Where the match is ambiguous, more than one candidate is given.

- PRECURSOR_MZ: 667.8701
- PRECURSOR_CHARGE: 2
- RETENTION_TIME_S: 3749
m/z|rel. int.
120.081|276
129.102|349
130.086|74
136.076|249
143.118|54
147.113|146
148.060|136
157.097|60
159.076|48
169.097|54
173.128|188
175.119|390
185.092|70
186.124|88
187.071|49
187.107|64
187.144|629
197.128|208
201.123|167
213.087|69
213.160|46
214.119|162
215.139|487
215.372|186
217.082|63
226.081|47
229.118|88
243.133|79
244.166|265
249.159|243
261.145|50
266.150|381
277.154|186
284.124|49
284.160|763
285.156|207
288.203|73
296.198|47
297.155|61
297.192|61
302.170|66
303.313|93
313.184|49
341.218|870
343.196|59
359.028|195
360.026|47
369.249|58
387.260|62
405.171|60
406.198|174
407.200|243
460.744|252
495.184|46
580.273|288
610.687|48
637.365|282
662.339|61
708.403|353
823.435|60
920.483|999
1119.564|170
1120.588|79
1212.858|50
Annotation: {"y1": 147.113, "y2": 244.166, "y3": 341.218, "y6": 637.365, "y7": 708.403, "y8": 823.435, "y9": 920.483, "y9++": 460.744, "y11": 1120.588, "b2": 215.139, "b3": 302.170, "y1-H2O": 129.102, "y1-NH3": 130.086, "b2-H2O": 197.128, "b3-H2O": 284.160, "a2": 187.144, "int DA-CO": 159.076, "int AP": 169.097, "int SL-CO": 173.128, "int PD-CO": 185.092, "int DA": 187.071, "int SL": 201.123, "int PD": 213.087, "int PDA": 284.124, "int PAQ": 297.155, "int PDAPAQ": 580.273}
Peptide matches:
#1 LTSLPDAPAQPPK 99%
Neutral mass: 1333.726 Da

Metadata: Cleaved with trypsin. Measured on Q Exactive HF.